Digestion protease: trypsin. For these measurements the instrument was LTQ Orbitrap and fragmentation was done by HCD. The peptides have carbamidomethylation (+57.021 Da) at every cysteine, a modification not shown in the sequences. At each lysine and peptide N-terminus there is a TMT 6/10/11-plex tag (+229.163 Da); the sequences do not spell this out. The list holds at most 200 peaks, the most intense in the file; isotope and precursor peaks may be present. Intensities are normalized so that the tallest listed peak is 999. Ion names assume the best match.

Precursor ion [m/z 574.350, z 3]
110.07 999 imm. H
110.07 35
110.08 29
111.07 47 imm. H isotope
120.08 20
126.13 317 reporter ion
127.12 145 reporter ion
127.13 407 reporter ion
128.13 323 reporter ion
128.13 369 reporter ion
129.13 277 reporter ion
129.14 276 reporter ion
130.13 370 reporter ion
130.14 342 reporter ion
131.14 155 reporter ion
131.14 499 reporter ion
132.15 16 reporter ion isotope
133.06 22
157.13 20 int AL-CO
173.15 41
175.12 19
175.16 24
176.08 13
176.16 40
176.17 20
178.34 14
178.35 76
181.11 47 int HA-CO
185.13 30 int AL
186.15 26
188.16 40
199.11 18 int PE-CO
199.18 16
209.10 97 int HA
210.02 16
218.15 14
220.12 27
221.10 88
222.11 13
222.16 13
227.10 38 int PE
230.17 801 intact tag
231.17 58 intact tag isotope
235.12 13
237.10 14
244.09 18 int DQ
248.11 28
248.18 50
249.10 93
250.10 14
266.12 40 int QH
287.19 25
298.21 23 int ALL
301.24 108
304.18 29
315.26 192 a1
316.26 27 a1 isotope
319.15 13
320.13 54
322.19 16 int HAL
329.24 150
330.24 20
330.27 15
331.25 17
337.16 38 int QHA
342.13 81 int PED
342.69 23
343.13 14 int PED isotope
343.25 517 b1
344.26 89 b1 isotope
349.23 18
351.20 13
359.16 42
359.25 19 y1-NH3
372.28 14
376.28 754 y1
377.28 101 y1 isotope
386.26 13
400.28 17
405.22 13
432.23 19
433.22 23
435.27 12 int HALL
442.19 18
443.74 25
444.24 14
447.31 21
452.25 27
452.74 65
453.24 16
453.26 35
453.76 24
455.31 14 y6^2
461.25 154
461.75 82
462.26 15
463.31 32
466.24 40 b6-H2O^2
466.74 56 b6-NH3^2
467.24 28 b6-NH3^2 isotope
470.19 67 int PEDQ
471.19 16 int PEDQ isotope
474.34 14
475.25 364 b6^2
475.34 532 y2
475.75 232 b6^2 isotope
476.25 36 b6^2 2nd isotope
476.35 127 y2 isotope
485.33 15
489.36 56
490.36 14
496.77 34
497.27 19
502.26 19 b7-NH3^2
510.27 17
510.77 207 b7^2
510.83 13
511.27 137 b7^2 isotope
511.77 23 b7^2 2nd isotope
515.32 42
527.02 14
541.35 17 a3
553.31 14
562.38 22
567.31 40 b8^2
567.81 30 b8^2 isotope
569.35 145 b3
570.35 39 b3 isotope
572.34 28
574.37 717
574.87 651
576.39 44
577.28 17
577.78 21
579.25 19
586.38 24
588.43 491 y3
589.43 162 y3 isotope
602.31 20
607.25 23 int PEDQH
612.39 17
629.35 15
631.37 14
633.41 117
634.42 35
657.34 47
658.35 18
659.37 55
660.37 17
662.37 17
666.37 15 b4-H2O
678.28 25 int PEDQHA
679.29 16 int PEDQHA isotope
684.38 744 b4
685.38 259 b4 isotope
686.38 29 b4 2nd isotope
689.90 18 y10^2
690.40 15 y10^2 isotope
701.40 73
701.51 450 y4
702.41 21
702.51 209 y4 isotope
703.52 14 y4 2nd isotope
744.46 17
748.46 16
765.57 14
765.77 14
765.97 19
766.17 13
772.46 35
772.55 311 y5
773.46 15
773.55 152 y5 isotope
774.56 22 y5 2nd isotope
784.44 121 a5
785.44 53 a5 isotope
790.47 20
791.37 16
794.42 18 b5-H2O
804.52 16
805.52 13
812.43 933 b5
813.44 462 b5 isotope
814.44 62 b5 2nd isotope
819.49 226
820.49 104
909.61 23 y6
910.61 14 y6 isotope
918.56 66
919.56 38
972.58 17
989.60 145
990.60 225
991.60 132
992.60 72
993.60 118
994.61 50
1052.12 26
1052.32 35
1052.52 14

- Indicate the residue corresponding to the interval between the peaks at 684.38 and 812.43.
  The residue mass of glutamine (Q) is 128.06, which matches the gap of 128.05.

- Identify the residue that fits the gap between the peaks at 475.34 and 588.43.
  Delta = 113.09; match: leucine or isoleucine (L/I) (residue mass 113.08).

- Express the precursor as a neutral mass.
  Neutral mass: 1720.028 Da; formula: (m/z − 1.00728) × 3.

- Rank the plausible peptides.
  IPEDQHALLVK (firm, 99%)

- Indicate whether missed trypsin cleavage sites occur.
  It has none.